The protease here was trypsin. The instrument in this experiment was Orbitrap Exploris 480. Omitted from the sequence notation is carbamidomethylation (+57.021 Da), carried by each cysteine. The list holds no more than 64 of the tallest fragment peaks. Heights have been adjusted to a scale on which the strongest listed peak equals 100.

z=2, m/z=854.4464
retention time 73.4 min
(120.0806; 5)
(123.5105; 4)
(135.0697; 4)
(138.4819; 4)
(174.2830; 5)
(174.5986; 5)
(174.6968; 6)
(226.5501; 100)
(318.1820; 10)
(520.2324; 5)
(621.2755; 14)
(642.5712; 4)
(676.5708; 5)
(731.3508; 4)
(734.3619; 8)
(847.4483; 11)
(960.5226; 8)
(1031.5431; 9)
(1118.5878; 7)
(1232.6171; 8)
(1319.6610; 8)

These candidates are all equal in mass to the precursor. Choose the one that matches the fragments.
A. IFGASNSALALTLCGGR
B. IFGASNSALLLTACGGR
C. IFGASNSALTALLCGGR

Answer B: IFGASNSALLLTACGGR. b and y ion matches: 6 for A, 9 for B and 6 for C.

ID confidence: 99%
Ion assignments:
- imm. F, 120.0806
- b3, 318.1820
- y5, 520.2324
- y6, 621.2755
- y7, 734.3619
- y8, 847.4483
- y9, 960.5226
- y11, 1118.5878
- y12, 1232.6171
- y13, 1319.6610